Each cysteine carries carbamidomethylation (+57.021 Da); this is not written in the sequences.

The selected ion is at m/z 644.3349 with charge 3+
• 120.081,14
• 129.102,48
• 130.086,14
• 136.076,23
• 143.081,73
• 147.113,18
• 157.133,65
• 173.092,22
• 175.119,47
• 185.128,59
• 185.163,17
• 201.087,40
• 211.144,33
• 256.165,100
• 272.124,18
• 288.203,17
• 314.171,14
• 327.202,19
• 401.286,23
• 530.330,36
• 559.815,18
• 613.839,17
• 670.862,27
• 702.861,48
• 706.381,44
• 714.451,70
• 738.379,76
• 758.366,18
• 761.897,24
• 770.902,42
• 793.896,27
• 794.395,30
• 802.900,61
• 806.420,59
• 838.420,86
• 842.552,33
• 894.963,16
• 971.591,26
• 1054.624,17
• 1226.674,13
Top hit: AALAEANGDM(ox)EKAIEILR
Probability: 99%
Modifications: oxidation on M10 | Formula: C81H139N23O29S | Theoretical neutral mass: 1929.9830 Da | Matched intensity: 84% | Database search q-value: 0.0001 | Protein: Elongation factor Ts (tsf, H9UB54) | Position in protein: 24-41 | Observed mass: 1929.983 Da | Stretches of unproven order: N7-D9, A13-I14
Assignments: 143.081 [b(2)]; 157.133 [internal AL-CO]; 173.092 [internal AE-CO]; 175.119 [y(1)]; 185.128 [internal AL]; 201.087 [internal AE]; 256.165 [b(3)]; 272.124 [internal AEA]; 288.203 [y(2)]; 314.171 [internal LAE]; 327.202 [b(4)]; 401.286 [y(3)]; 530.330 [y(4)]; 559.815 [y(9)++]; 670.862 [y(12)-CH4SO++]; 702.861 [y(12)++]; 706.381 [y(13)-CH4SO++]; 714.451 [y(6)]; 738.379 [y(13)++]; 770.902 [y(14)-CH4SO++]; 793.896 [y(14)-H2O++]; 794.395 [y(14)-NH3++]; 802.900 [y(14)++]; 806.420 [y(15)-CH4SO++]; 838.420 [y(15)++]; 842.552 [y(7)]; 894.963 [y(16)++]; 971.591 [y(8)]; 1054.624 [y(9)-CH4SO]; 1226.674 [y(11)-CH4SO]

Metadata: Sample from Fervidobacterium pennivorans DSM 9078. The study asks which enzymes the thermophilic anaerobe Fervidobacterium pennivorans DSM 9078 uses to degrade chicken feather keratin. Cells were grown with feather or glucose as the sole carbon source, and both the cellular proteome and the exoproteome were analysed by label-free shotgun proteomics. Conditions of this sample: strain: DSM 9078; genome: CP003260. Proteins were subjected to digestion with trypsin. The mass spectrometer used for acquisition was Orbitrap Exploris 480.